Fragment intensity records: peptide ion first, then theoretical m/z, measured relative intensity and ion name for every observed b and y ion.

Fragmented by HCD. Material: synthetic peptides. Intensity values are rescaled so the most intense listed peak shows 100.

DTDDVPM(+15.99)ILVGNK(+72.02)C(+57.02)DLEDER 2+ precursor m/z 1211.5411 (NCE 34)
175.119 / 67 = y1
217.082 / 37 = b2
304.162 / 100 = y2
332.109 / 26 = b3
419.188 / 18 = y3
447.136 / 72 = b4
546.204 / 10 = b5
661.315 / 33 = y5

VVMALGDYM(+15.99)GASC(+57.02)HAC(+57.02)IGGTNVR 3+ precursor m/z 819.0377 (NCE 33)
175.119 / 28 = y1
199.144 / 100 = b2
274.187 / 4 = y2
302.164 / 1 = y6^2
330.185 / 49 = b3
388.230 / 6 = y3
401.222 / 30 = b4
489.278 / 5 = y4
514.306 / 4 = b5
546.299 / 15 = y5
603.321 / 74 = y6
716.405 / 29 = y7
942.893 / 27 = y17^2
947.473 / 3 = y9
996.453 / 29 = b9
1371.574 / 3 = b13

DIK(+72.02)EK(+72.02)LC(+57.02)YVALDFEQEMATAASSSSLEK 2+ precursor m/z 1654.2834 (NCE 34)
147.113 / 9 = y1
229.118 / 13 = b2
276.155 / 18 = y2
389.239 / 20 = y3
429.234 / 100 = b3
476.271 / 35 = y4
558.277 / 76 = b4
563.304 / 27 = y5
650.336 / 41 = y6
737.368 / 94 = y7
758.393 / 81 = b5
808.405 / 92 = y8
871.477 / 33 = b6
879.442 / 63 = y9
980.490 / 54 = y10
1051.527 / 55 = y11
1182.567 / 37 = y12
1311.610 / 26 = y13
1439.668 / 21 = y14
1568.711 / 18 = y15
1739.856 / 29 = b13
1830.806 / 16 = y17
1943.890 / 11 = y18

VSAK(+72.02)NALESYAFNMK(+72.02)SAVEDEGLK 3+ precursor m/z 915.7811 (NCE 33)
147.113 / 12 = y1
159.113 / 2 = y3^2
187.108 / 4 = b2
258.145 / 3 = b3
260.197 / 5 = y2
317.218 / 18 = y3
322.174 / 2 = b6^2
378.716 / 2 = b7^2
443.237 / 3 = b8^2
446.261 / 21 = y4
458.261 / 7 = b4
486.753 / 4 = b9^2
561.288 / 22 = y5
568.285 / 3 = b10^2
572.304 / 5 = b5
574.296 / 2 = y10^2
603.804 / 5 = b11^2
639.816 / 2 = y11^2
643.341 / 16 = b6
690.330 / 35 = y6
756.425 / 11 = b7
770.372 / 1 = y13^2
789.399 / 31 = y7
860.436 / 32 = y8
885.468 / 11 = b8
947.468 / 100 = y9
972.500 / 7 = b9
1135.563 / 4 = b10
1147.584 / 49 = y10
1206.600 / 9 = b11
1244.599 / 2 = y21^2
1278.625 / 22 = y11
1353.668 / 2 = b12
1392.667 / 15 = y12
1467.711 / 2 = b13
1539.736 / 7 = y13
1598.752 / 3 = b14
1610.773 / 3 = y14

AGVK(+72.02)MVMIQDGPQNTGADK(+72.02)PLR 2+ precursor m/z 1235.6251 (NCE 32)
175.119 / 100 = y1
228.134 / 71 = b3
385.256 / 98 = y3
428.250 / 80 = b4
585.372 / 13 = y4
658.359 / 94 = b6
663.344 / 20 = y12^2
700.399 / 21 = y5
828.457 / 47 = y7
841.429 / 12 = y15^2
902.484 / 25 = b8
929.505 / 12 = y8
1043.548 / 45 = y9
1145.569 / 8 = b10
1202.591 / 12 = b11
1268.659 / 46 = y11
1325.681 / 99 = y12
1440.708 / 30 = y13
1681.850 / 29 = y15
1911.959 / 22 = y17

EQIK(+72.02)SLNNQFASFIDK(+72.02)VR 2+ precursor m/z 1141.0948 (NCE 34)
175.119 / 72 = y1
258.108 / 100 = b2
274.187 / 20 = y2
371.193 / 72 = b3
474.303 / 99 = y3
589.330 / 34 = y4
702.414 / 25 = y5
936.515 / 64 = y7
1007.552 / 56 = y8
1154.620 / 68 = y9
1282.679 / 33 = y10
1396.722 / 29 = y11
1510.765 / 34 = y12
1623.849 / 30 = y13
1710.881 / 53 = y14

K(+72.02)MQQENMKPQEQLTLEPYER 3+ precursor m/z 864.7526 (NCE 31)
175.119 / 38 = y1
282.642 / 3 = y4^2
332.164 / 56 = b2
454.230 / 2 = y7^2
460.222 / 44 = b3
467.225 / 3 = y3
564.278 / 100 = y4
588.281 / 12 = b4
594.281 / 2 = b9^2
658.310 / 5 = b10^2
693.320 / 34 = y5
703.352 / 2 = y11^2
717.324 / 12 = b5
722.832 / 1 = b11^2
751.878 / 21 = y12^2
786.861 / 3 = b12^2
806.404 / 33 = y6
815.925 / 20 = y13^2
831.367 / 5 = b6
881.446 / 8 = y14^2
907.452 / 72 = y7
938.467 / 15 = y15^2
950.469 / 1 = b15^2
962.407 / 14 = b7
1002.988 / 11 = y16^2
1014.990 / 1 = b16^2
1020.536 / 28 = y8
1067.018 / 8 = y17^2
1090.502 / 1 = b8
1131.047 / 21 = y18^2
1148.595 / 14 = y9
1187.555 / 7 = b9
1196.567 / 9 = y19^2
1209.569 / 2 = b19^2
1277.637 / 11 = y10
1315.613 / 1 = b10
1405.696 / 7 = y11
1502.749 / 60 = y12
1572.714 / 1 = b12
1630.844 / 4 = y13
1761.884 / 1 = y14
1875.927 / 1 = y15

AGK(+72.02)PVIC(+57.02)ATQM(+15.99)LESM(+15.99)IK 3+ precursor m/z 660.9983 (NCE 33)
129.066 / 6 = b2
147.113 / 16 = y1
260.197 / 11 = y2
312.157 / 2 = y5^2
319.697 / 2 = b6^2
329.182 / 100 = b3
407.232 / 5 = y3
426.235 / 6 = b4
442.217 / 1 = y7^2
494.264 / 25 = y4
506.246 / 3 = y8^2
525.303 / 26 = b5
556.770 / 4 = y9^2
623.307 / 27 = y5
638.387 / 21 = b6
736.391 / 27 = y6
798.418 / 1 = b7
883.426 / 21 = y7
926.964 / 1 = y15^2
1011.485 / 10 = y8
1112.533 / 11 = y9
1183.570 / 6 = y10

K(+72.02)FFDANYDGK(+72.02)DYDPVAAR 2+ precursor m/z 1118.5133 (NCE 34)
175.119 / 17 = y1
246.156 / 4 = y2
317.193 / 7 = y3
348.192 / 12 = b2
416.262 / 2 = y4
495.260 / 6 = b3
513.314 / 100 = y5
610.287 / 3 = b4
628.341 / 3 = y6
791.405 / 10 = y7
906.432 / 7 = y8
958.430 / 2 = b7
1106.548 / 2 = y9
1163.569 / 17 = y10
1278.596 / 9 = y11
1441.659 / 6 = y12
1555.702 / 5 = y13
1626.739 / 4 = y14
1741.766 / 2 = y15